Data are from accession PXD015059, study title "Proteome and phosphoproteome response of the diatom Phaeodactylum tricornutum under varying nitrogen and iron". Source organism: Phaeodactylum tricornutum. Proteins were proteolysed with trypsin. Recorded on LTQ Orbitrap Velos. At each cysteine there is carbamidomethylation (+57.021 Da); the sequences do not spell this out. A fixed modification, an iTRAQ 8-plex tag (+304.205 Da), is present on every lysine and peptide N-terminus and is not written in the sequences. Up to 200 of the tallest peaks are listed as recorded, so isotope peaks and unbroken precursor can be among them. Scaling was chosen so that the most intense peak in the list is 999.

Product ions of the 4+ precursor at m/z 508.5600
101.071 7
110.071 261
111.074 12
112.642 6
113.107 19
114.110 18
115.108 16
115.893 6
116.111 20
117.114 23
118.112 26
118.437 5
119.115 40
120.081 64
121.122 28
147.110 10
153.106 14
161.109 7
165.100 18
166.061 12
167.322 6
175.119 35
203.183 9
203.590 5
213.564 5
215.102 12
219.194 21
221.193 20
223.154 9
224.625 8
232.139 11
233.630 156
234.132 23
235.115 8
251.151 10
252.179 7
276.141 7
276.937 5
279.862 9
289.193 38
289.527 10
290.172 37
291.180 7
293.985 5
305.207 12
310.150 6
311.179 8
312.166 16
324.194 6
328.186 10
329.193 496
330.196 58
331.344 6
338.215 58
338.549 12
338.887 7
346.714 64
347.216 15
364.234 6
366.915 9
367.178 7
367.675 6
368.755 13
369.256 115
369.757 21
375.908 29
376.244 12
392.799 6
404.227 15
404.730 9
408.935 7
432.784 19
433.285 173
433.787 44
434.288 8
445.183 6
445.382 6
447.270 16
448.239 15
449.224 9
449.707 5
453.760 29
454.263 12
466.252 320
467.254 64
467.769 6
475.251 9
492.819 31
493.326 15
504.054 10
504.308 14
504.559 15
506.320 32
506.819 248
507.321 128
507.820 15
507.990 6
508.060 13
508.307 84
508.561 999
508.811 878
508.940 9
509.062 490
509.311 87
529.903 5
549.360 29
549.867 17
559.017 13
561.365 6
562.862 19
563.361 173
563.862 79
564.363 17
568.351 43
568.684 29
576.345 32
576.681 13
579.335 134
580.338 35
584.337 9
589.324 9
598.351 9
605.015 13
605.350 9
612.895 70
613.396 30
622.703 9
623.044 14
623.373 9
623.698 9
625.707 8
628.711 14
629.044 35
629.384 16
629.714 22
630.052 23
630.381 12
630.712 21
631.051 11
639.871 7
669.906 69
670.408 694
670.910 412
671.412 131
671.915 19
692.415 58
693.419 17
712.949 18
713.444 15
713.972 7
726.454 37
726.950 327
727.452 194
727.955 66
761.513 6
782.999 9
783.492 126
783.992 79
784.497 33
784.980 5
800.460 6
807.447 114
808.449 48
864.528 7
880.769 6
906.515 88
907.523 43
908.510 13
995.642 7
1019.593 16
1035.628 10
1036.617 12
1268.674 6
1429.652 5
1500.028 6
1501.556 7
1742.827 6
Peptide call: KQFIVDIIHPGR (99%)
Calculated mass: 2030.2250 Da
Mass error: -7.0 ppm
Matched intensity: 86%
Taxon: Phaeodactylum tricornutum
Precursor neutral mass: 2030.211 Da
Assignments:
m/z 508.561: parent++++
m/z 508.811: parent++++ iso1
m/z 670.408: b6++
m/z 329.193: y3
m/z 509.062: parent++++ iso2
m/z 670.910: b6++ iso1
m/z 726.950: b7++
m/z 466.252: y4
m/z 110.071: imm. H
m/z 506.819: b3++
m/z 727.452: b7++ iso1
m/z 563.361: b4++
m/z 433.285: b2++
m/z 233.630: y4++
m/z 579.335: y5
m/z 671.412: b6++ iso2
m/z 507.321: b3++ iso1
m/z 783.492: b8++
m/z 369.256: b1++
m/z 807.447: y7
m/z 906.515: y8
m/z 509.311: parent++++ iso3
m/z 563.862: b4++ iso1
m/z 783.992: b8++ iso1
m/z 612.895: b5++
m/z 727.955: b7++ iso2
m/z 467.254: y4 iso1
m/z 346.714: y6++
m/z 330.196: y3 iso1
m/z 692.415: y6
m/z 808.449: y7 iso1
m/z 433.787: b2++ iso1
m/z 568.351: b9+++
m/z 907.523: y8 iso1
m/z 119.115: tag reporter
m/z 290.172: y5++
m/z 175.119: y1
m/z 580.338: y5 iso1
m/z 784.497: b8++ iso2
m/z 613.396: b5++ iso1
m/z 568.684: b9+++ iso1
m/z 453.760: y8++
m/z 121.122: tag reporter
m/z 118.112: tag reporter
m/z 234.132: y4++ iso1
m/z 117.114: tag reporter
m/z 369.757: b1++ iso1
m/z 116.111: tag reporter
m/z 671.915: b6++ iso3
m/z 113.107: tag reporter
m/z 114.110: tag reporter
m/z 165.100: y3++
m/z 693.419: y6 iso1
m/z 564.363: b4++ iso2
m/z 312.166: y3-NH3
m/z 115.108: tag reporter
m/z 1019.593: y9
m/z 504.559: parent-NH3++++ iso1
m/z 507.820: b3++ iso2
m/z 404.227: y7++
m/z 448.239: y4-H2O
m/z 347.216: y6++ iso1
m/z 504.308: parent-NH3++++
m/z 454.263: y8++ iso1
m/z 215.102: internal VD
m/z 111.074: imm. H iso1
m/z 232.139: y2
m/z 251.151: internal IH
m/z 328.186: internal IVD
m/z 504.054: parent-H2O++++
m/z 475.251: internal FIVD
m/z 404.730: y7++ iso1
m/z 449.224: y4-NH3
m/z 223.154: internal IH-CO
m/z 434.288: b2++ iso2
m/z 311.179: y3-H2O
m/z 101.071: imm. Q
m/z 364.234: internal IIH